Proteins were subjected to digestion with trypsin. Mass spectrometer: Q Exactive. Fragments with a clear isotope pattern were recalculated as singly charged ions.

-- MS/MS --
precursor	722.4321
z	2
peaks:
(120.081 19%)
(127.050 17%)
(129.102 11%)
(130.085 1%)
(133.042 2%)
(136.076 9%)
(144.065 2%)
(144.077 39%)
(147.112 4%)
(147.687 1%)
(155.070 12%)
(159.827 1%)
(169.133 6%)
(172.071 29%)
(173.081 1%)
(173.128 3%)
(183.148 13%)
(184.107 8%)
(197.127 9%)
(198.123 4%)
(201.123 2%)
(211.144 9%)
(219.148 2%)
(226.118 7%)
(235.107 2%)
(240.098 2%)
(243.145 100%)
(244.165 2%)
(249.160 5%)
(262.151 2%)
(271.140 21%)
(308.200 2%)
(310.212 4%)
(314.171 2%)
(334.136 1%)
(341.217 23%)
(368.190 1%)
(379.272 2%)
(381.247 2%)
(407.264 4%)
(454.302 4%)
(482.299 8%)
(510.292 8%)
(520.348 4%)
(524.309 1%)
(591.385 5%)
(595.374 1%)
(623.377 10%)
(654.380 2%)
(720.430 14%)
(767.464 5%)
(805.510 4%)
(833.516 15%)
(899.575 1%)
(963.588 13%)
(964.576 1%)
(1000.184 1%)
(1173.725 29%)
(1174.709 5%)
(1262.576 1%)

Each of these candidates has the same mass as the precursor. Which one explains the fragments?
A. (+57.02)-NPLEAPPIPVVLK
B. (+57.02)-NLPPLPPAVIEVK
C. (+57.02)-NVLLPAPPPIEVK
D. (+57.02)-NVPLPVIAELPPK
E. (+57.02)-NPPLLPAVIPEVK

D
The matched b and y ions number 2 for A, 2 for B, 4 for C, 12 for D and 2 for E.

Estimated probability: 0.90
Fragment ions: 243.145 (a2), 144.077 (a1), 1173.725 (y11), 172.071 (b1), 341.217 (y3), 271.140 (b2), 963.588 (y9), 183.148 (PL-CO internal), 129.102 (y1-H2O), 623.377 (PVIAEL internal), 197.127 (VP internal), 211.144 (PL internal), 510.292 (PVIAE internal), 482.299 (y9++), 169.133 (VP-CO internal), 767.464 (y7), 591.385 (PLPVIA internal), 310.212 (VPL internal), 407.264 (VPLP internal), 454.302 (y4), 520.348 (PLPVI internal), 147.112 (y1), 654.380 (y6), 381.247 (PVIA internal), 244.165 (y2), 314.171 (IAE internal), 130.085 (y1-NH3), 368.190 (b3)